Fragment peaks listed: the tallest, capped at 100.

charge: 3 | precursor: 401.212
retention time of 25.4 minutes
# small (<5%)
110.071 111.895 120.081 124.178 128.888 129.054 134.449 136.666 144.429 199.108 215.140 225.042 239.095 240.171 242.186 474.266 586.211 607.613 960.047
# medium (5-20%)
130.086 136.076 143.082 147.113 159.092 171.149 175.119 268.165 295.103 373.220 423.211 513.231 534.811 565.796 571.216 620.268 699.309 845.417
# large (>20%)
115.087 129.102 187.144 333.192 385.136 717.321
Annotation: a2 (115.087), y1-H2O (129.102), y1-NH3 (130.086), b2 (143.082), y1 (147.113), W immonium (159.092), TI-CO internal (187.144), TI internal (215.140), IK internal (242.186), y2 (333.192), PGDD internal (385.136), y7²⁺ (423.211), y10²⁺ (565.796), PGDDW internal (571.216), y5 (620.268), y6-H2O (699.309), y6 (717.321), y7 (845.417)
Possible identities:
1. AATIKPGDDWK (confidence 0.99)
PTMs: none
Formula: C54H84N14O17
Calculated mass: 1200.6139 Da
Matched intensity: 75%
Backbone bonds with an ion: 7 of 10
From protein: Probable ATP-dependent RNA helicase DDX6 (Ddx6, P54823)
Position in protein: 63-73
Order not fixed by the main ion series: T3-I4, G7-D9

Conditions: The specimen is from Mus musculus. Sample conditions: strain: CM+ leukemia cells (Cbfb+/56M, Mx1-Cre+), mixed C57BL/6;129S background; material: leukemia cells, nuclear lysate; health: acute myeloid leukemia; treatment: vehicle (DMSO); time: 24 h; extract: anti-RUNX1 immunoprecipitation. The protease here was trypsin. Instrument and fragmentation method: Orbitrap Fusion Lumos, HCD.